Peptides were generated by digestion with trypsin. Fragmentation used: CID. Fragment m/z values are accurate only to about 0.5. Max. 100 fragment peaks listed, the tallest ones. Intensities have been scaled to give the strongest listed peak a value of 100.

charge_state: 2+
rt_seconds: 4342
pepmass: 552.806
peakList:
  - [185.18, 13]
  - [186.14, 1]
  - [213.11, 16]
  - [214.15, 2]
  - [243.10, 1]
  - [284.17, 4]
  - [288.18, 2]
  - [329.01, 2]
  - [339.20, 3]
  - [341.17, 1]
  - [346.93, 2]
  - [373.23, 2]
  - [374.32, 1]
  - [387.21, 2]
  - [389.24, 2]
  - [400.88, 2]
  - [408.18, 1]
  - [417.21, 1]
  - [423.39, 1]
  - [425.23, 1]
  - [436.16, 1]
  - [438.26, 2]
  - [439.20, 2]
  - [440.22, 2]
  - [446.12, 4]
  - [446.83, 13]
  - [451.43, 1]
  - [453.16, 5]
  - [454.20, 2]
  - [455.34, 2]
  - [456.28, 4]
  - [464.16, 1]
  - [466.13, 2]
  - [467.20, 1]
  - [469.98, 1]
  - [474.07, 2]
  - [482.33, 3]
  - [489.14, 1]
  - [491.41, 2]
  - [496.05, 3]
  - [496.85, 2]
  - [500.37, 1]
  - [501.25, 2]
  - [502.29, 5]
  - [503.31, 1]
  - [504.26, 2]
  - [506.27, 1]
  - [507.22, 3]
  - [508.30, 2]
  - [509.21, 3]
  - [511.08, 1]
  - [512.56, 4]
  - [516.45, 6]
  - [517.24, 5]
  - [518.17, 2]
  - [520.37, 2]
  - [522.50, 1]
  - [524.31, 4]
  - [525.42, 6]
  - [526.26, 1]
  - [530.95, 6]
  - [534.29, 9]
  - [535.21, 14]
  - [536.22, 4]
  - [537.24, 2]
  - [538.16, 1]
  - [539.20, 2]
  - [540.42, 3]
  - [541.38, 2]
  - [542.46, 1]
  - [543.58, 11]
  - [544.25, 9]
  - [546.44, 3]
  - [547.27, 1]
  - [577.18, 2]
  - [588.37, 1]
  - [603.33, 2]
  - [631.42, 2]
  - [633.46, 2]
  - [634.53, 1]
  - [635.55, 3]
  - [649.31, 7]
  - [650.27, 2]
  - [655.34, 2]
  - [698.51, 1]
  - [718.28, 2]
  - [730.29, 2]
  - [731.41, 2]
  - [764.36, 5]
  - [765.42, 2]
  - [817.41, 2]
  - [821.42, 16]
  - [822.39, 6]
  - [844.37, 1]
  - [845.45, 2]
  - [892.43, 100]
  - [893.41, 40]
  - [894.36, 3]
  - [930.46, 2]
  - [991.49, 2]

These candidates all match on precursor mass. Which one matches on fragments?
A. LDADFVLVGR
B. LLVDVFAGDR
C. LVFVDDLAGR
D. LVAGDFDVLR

D.

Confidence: almost certain, 99%
Annotation:
- a2, 185.18
- b2, 213.11
- b3, 284.17
- y2, 288.18
- y3, 387.21
- b5-18, 438.26
- y8(2+), 446.83
- b5, 456.28
- y4, 502.29
- y4+i, 503.31
- parent-18(2+), 543.58
- y5, 649.31
- y5+i, 650.27
- b7, 718.28
- y6, 764.36
- y6+i, 765.42
- y7, 821.42
- y7+i, 822.39
- y8, 892.43
- y8+i, 893.41
- b9, 930.46